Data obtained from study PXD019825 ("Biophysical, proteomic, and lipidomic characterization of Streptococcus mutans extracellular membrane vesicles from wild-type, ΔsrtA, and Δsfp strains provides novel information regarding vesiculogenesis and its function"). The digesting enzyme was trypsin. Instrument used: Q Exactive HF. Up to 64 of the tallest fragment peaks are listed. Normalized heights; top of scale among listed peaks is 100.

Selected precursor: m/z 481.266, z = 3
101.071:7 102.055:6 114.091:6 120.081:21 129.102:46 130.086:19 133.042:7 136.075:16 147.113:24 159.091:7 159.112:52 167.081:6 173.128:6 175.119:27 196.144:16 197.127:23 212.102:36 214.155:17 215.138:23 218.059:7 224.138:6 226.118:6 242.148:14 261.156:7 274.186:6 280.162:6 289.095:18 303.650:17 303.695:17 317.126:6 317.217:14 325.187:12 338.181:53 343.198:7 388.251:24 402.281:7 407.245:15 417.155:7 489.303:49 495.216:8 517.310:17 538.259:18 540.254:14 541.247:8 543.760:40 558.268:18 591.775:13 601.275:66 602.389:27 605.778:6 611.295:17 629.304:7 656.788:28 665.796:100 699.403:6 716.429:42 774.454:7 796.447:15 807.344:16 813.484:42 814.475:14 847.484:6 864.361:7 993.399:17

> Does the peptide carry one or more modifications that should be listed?
Yes, namely carbamidomethylation on C4.

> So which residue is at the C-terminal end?
The residue is lysine (K).

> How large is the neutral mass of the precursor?
1440.776 Da = 3 × (m/z − 1.00728).

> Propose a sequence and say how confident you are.
#1 QIVC(cam)GAPNITAGIK: 0.99

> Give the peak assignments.
101.071 (a1); 129.102 (y1-H2O); 130.086 (y1-NH3); 133.042 (imm. C(cam)); 147.113 (y1); 159.112 (y3(2+)); 214.155 (a2); 224.138 (b2-H2O); 226.118 (GAP internal); 242.148 (b2); 289.095 (C(cam)GA internal); 317.126 (VC(cam)G internal); 317.217 (y3); 325.187 (PNI internal); 343.198 (ITAG internal); 388.251 (y4); 407.245 (y8(2+)); 489.303 (y5); 540.254 (b5-H2O); 541.247 (b5-NH3); 558.268 (b5); 602.389 (y6); 611.295 (b6-H2O); 629.304 (b6); 699.403 (y7-NH3); 716.429 (y7); 796.447 (y8-NH3); 813.484 (y8)

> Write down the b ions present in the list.
b2, b5 and b6.

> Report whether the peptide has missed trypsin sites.
Missed sites: 0.